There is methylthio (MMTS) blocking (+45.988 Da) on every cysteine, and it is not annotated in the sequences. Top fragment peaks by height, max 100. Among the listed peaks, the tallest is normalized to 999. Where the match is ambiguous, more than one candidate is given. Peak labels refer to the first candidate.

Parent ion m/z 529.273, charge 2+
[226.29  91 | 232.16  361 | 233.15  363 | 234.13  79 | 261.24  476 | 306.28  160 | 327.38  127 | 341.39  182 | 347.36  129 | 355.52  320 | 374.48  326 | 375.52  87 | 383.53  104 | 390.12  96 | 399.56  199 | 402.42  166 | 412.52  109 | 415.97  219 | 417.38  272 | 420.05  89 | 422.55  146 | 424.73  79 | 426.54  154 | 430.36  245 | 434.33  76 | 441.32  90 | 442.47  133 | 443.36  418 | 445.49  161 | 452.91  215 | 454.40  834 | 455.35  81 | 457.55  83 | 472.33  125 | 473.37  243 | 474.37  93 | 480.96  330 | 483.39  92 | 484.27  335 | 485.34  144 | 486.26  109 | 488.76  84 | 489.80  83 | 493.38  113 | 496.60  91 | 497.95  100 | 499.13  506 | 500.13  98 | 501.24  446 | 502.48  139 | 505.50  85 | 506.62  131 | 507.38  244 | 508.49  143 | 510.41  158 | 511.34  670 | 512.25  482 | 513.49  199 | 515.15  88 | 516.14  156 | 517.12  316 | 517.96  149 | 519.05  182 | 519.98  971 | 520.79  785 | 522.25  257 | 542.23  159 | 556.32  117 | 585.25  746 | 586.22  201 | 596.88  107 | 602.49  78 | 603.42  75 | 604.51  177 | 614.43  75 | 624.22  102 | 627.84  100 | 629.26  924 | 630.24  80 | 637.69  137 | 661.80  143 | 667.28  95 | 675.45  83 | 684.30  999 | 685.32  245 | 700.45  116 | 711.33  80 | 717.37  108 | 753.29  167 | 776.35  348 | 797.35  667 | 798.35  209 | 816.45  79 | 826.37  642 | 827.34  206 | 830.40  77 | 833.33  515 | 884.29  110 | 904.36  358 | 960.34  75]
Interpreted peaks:
y2 +GR	232.16
y4 +HD	484.27
y5 +T	585.25
y6 +V	684.30
y7 +I	797.35
y8 +Y	960.34
y8^2+	480.96
b2 +PY	261.24
b4 +IV	473.37
b6 +TH	711.33
b7 +D	826.37
y6-NH3	667.28
b5-H2O	556.32
a2	233.15
prec-H2O^2+	519.98
b4 iso1	474.37
y4 iso1	485.34
y5 iso1	586.22
y6 iso1	685.32
y7 iso1	798.35
b7 iso1	827.34
Call: PYIVTHDGR - almost certain, 99%
PTMs: none | Molecular formula: C47H72N14O14 | Matched intensity: 33% | Bond coverage: 7 of 8 | Source protein: 40S ribosomal protein S4 (BEMITA_LOCUS11455, A0A9P0G4P5) | Protein positions: 144-152 | Species: Bemisia tabaci | Residues whose order the peaks leave open: G8-R9

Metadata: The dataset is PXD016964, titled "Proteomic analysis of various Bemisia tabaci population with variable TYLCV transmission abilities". The sample is from Bemisia tabaci. Conditions of this sample: material: whole adult insects; medium: cotton seedlings. Digestion enzyme: trypsin. Acquisition was done on LTQ Orbitrap Velos. Low-resolution MS/MS; allow 0.5 m/z on fragment masses.